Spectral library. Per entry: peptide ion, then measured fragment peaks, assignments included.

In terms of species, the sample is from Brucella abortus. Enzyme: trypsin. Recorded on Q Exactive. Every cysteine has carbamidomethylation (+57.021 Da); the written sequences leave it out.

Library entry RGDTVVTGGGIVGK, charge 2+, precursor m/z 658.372
129.1028 29 y1-H2O
130.0865 13 y1-NH3
147.1131 26 y1
186.1240 19 y2-H2O
204.1348 100 y2
211.2771 17
303.2033 63 y3
329.1568 21 b3
384.7023 7 b8-H2O^2
422.2177 6 b9^2
450.7316 7 b10^2
529.2725 5 b5
587.3503 4 y7
628.3449 22 b6
649.3528 5
649.8626 16 prec-NH3^2
688.3956 7 y8
729.3848 6 b7
786.4045 4 b8
843.4302 5 b9
900.4543 92 b10
985.5445 63 a11
987.5668 5
1013.5384 94 b11
1084.6077 51 y12-H2O
1112.6082 57 b12
1141.6304 5 y13-H2O
1169.6365 27 b13
1187.6306 6
Chance of being right: 99%

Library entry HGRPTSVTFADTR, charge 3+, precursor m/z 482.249
120.0813 20 immonium F
129.1028 22
175.1190 9 y1
191.1194 2
210.8605 10
214.1299 2 int. GR
221.1293 9
232.1419 3
259.1405 2 y2-NH3
276.1673 100 y2
304.6674 6
309.6608 3 b6-H2O^2
318.6642 11 b6^2
345.1971 3
351.1917 3 b3
354.2024 13
368.1996 12 b7^2
391.1939 6 y3
396.7121 2
409.7171 15 b8-H2O^2
418.7246 12 b8^2
456.2951 26
462.2330 13 y4
492.2588 2 b9^2
571.3239 5
585.2885 8 b11^2
609.3011 16 y5
618.3122 12 b6-H2O
619.3066 6 b6-NH3
636.3254 3 b6
654.3434 11 y12^2
707.3933 9
708.3847 2
710.3478 17 y6
734.3845 19
808.4468 2 a8
818.4345 9 b8-H2O
836.4329 8 b8
1032.5171 13
1033.5026 5
Chance of being right: 99%

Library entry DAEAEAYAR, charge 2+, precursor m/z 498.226
136.0758 7 immonium Y
141.0664 13
152.0573 21
155.0816 7
159.0770 98 a2
169.0616 3 b2-H2O
173.0931 10 int. AE-CO
175.1194 24 y1
183.0771 14 int. AE-H2O
187.0719 72 b2
201.0878 19 int. AE
207.1143 2 int. AY-CO
211.2393 10
229.1305 8 y2-NH3
235.1075 3 int. AY
246.1567 15 y2
272.1247 7 int. AEA
298.1040 3 b3-H2O
312.1192 6
316.1149 27 b3
383.1583 4
386.0167 2
387.1526 3 b4
392.1942 6 y3-NH3
409.2202 24 y3
463.2334 3 y4-NH3
480.2603 66 y4
489.2383 3
591.2898 10 y5-H2O
609.3010 59 y5
680.3380 100 y6
791.3696 14 y7-H2O
809.3805 52 y7
890.3909 3
Chance of being right: 99%